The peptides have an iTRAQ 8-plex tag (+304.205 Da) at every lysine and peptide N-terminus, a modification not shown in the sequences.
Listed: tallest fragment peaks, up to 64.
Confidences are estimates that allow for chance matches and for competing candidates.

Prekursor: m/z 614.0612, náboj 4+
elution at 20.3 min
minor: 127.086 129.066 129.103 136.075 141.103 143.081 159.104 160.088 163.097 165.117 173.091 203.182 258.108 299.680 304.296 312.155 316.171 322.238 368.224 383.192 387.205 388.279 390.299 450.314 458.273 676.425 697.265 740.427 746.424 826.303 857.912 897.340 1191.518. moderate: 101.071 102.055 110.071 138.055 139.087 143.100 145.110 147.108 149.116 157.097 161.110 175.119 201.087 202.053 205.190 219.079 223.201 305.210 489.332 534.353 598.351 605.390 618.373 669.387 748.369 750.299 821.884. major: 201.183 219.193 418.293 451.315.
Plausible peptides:
1. LAEQAERYDDM(+15.99)AAAM(+15.99)K 99%
Modified residues: oxidation on M11 and oxidation on M15
Formula: C89[13C]14H169N27[15N]2O35S2
Monoisotopic mass: 2452.2188 Da
Precursor error: -1.3 ppm
Matched intensity: 47%
Measured neutral mass: 2452.216 Da
Order not shown by the fragments: A5-D10
Annotated peaks:
- y1, 451.32
- b1, 418.29
- y3, 669.39
- y3-CH4SO, 605.39
- y2-CH4SO, 534.35
- y2, 598.35
- whole tag, 305.21
- b2, 489.33
- b3, 618.37
- b10++, 748.37
- Imm-E, 102.06
- b11++, 821.88
- Imm-Q, 101.07
- Imm-Y, 136.08
- b4, 746.42
- y4, 740.43
- y4-CH4SO, 676.43
- a1, 390.30
- y2++, 299.68

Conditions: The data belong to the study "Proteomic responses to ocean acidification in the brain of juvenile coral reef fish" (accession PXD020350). Sample: Acanthochromis polyacanthus. Sample details: material: whole brain; time: juvenile, 5 weeks old; extract: protein, tryptic peptides, SCX fractionated; mixed channels: control and elevated CO2 (short-term, long-term, inter-generational) for sensitive and tolerant parental phenotypes. Proteins were subjected to digestion with trypsin. Run on Q Exactive HF.